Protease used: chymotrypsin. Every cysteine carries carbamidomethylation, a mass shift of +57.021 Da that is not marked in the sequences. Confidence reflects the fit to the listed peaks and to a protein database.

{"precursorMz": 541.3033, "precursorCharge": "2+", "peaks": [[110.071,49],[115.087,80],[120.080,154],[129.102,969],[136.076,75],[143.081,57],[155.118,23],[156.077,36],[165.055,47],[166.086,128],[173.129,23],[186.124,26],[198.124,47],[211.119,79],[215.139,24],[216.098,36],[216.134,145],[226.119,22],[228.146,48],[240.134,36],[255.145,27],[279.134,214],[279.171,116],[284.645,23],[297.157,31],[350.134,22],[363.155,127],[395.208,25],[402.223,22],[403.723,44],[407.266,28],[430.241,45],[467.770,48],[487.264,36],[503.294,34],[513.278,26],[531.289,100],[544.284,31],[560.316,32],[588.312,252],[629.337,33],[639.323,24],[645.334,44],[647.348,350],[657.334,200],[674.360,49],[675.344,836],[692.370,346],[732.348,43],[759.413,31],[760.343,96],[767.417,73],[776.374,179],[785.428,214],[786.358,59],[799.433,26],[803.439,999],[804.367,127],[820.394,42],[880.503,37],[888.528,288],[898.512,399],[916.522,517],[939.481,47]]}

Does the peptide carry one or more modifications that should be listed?
The answer is no.

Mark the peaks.
y1 +F at 166.086; y2 +I at 279.171; y3 +K at 407.266; b2 +AR at 228.146; b4 +TT at 430.241; b5 +T at 531.289; b6 +G at 588.312; b7 +S at 675.344; b8 +K at 803.439; b8 2+ at 402.223; b9 +I at 916.522; b2-NH3 at 211.119; b5-H2O at 513.278; b7-H2O at 657.334; b8-H2O at 785.428; b9-H2O at 898.512; a5 at 503.294; a6 at 560.316; a7 at 647.348; a9 at 888.528; int. SK-H2O at 198.124; int. SK at 216.134; immonium F at 120.080

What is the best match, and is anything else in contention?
{"ARTTTGSKIF": "very high"}

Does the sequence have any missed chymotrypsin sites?
None present.

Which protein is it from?
Large ribosomal subunit protein uL18 (rpl-5, P49405), residues 150 to 159.

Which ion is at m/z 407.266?
The signal at m/z 407.266 is annotated y3: the last 3 residues (KIF), charge 1+.